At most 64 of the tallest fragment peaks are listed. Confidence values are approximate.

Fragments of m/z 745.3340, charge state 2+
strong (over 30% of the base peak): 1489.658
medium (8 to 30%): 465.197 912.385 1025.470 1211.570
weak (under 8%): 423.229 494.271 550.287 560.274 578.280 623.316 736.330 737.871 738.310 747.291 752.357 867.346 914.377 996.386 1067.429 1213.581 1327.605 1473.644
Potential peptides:
1. YDK[Carboxymethyl]IC[Carbamidomethyl]EEAFTR 75%
Assignments: y3 at 423.229, y4 at 494.271, y5 at 623.316, y6 at 752.357, y7 at 912.385, y8 at 1025.470, y9 at 1211.570, b3 at 465.197, b4 at 578.280, b5 at 738.310, b6 at 867.346, b7 at 996.386, b8 at 1067.429, b4-H2O at 560.274, a4 at 550.287, precursor-H2O++ at 736.330, precursor at 1489.658

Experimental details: Organism(s): Mus musculus. Sample details: material: kidney. The digestion used trypsin. The mass spectrometer was timsTOF Pro. These are deconvoluted peaks, so an ion of higher charge, the precursor included, can appear at its 1+ m/z.